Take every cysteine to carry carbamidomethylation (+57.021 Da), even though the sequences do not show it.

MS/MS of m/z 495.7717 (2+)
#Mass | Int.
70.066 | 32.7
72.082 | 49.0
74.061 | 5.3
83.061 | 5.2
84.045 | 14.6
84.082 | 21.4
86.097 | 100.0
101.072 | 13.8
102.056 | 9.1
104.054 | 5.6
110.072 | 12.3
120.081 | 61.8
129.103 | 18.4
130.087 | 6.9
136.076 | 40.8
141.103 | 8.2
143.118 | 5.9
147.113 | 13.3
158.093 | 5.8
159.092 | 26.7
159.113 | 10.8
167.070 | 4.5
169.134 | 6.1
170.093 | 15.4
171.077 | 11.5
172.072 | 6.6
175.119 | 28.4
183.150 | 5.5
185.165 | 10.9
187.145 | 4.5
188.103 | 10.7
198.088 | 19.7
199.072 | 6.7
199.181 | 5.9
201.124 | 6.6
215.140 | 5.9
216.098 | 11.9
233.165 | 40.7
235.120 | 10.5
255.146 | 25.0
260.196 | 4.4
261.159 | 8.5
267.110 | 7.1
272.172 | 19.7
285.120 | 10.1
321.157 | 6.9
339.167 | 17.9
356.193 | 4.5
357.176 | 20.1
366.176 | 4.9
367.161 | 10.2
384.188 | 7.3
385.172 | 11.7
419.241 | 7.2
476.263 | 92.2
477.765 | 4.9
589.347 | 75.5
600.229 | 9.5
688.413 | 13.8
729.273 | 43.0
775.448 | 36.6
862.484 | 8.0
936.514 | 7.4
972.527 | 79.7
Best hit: QSSVLGFPR (prob. 0.99)
Modifications: none
Elemental formula: C44H71N13O13
Mass error: -0.6 ppm
Matched intensity: 54%
Bonds covered: 8 of 8
Species: Sordaria macrospora
Precursor neutral mass: 989.529 Da
Peptide ends: one end was not made by the enzyme
Order not shown by the fragments: none
Peak assignments: 70.07 P immonium; 72.08 V immonium; 84.05 Q-NH3 immonium; 86.10 L/I immonium; 101.07 a(1); 120.08 F immonium; 158.09 y(1)-NH3; 175.12 y(1); 188.10 a(2); 198.09 b(2)-H2O; 199.07 b(2)-NH3; 216.10 b(2); 255.15 y(2)-NH3; 272.17 y(2); 285.12 b(3)-H2O; 384.19 b(4)-H2O; 385.17 b(4)-NH3; 419.24 y(3); 476.26 y(4); 589.35 y(5); 688.41 y(6); 775.45 y(7); 862.48 y(8)

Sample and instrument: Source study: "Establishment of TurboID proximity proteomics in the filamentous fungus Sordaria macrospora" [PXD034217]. Species of origin: Sordaria macrospora. Recorded for this sample: material: mycelium; medium: Sordaria Westergaard's medium with 50 nM biotin and 40 mg/L arginine; time: 4 days growth; treatment: biotin boost 10 µM, 30 min; extract: biotin affinity purification (Strep-Tactin). Proteins were subjected to digestion with trypsin. Mass spectrometer: Q Exactive HF. Fragment peaks have been charge-reduced to 1+ wherever their charge could be determined.